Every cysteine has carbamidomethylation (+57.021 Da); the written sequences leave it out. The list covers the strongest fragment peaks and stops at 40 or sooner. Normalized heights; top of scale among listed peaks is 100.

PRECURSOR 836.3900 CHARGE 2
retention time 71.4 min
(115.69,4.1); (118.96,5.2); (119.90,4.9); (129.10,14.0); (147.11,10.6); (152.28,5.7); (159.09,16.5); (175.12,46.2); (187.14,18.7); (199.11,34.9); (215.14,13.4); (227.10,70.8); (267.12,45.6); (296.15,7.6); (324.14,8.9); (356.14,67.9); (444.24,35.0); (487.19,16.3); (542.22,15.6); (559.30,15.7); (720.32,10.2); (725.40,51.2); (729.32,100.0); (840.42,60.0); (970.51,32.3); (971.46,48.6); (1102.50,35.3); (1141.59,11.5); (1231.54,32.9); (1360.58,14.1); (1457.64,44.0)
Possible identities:
* LTPEEMMDSSTFKR, near certain
Mods: none; Elemental formula: C70H114N18O25S2; Calculated mass: 1670.7644 Da; Precursor mass error: +0.6 ppm; Cleavages seen: 8 of 13; Precursor neutral mass: 1670.765 Da
Peaks accounted for: y1 at 175.12; a2 at 187.14; internal TP at 199.11; b2 at 215.14; internal PE at 227.10; internal PEE at 356.14; internal PEEM at 487.19; y12-18^2 at 720.32; y6 at 725.40; y12^2 at 729.32; y7 at 840.42; y8 at 971.46; y9 at 1102.50; y10 at 1231.54; y11 at 1360.58; y12 at 1457.64

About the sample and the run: Source species: Homo sapiens. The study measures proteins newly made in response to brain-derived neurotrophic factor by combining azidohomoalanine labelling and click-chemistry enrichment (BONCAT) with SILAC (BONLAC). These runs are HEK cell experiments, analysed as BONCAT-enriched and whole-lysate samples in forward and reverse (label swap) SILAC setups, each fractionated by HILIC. Recorded for this sample: material: cultured cells; fraction: HILIC fraction 10. The peptides come from proteins digested with trypsin. The fragmentation method was HCD.